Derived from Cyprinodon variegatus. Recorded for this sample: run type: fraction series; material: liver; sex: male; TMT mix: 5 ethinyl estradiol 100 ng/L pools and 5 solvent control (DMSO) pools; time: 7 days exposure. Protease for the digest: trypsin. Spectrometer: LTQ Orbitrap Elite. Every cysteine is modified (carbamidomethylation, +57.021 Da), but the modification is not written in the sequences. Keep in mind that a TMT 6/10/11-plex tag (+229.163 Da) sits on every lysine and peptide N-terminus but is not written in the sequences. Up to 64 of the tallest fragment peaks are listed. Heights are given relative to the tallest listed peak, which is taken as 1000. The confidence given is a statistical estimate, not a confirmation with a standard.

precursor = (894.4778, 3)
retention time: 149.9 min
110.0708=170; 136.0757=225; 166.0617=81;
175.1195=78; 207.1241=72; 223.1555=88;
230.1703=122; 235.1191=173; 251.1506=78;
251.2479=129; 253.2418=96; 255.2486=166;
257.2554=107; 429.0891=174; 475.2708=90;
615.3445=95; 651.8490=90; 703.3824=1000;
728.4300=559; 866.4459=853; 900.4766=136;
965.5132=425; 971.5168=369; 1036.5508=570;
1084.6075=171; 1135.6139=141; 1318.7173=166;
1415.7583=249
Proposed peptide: TSGLDYVAVMPPHIAGDLPLTER - 99%
Elemental formula: C117[13C]4H194N29[15N]O36S
Calculated monoisotopic mass: 2680.4097 Da
Precursor mass error: +0.7 ppm
Intensity explained: 87%
Cleavages seen: 14 of 22
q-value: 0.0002
Protein: Biliverdin reductase B (A0A3Q2E5V0)
Position in protein: 142-164
Observed mass: 2680.412 Da
Order not shown by the fragments: T1-G3, L4-D5, P12-H13, G16-D17, P19-E22
Fragment ions: 110.0708 is H immonium, 136.0757 is Y immonium, 175.1195 is y(1), 207.1241 is internal-PH-CO, 223.1555 is internal-HI-CO, 230.1703 is whole tag, 235.1191 is internal-PH, 251.1506 is internal-HI, 475.2708 is b(3), 615.3445 is y(5), 703.3824 is b(5), 728.4300 is y(6), 866.4459 is b(6), 900.4766 is y(8), 965.5132 is b(7), 971.5168 is y(9), 1036.5508 is b(8), 1084.6075 is y(10), 1135.6139 is b(9), 1318.7173 is y(12), 1415.7583 is y(13)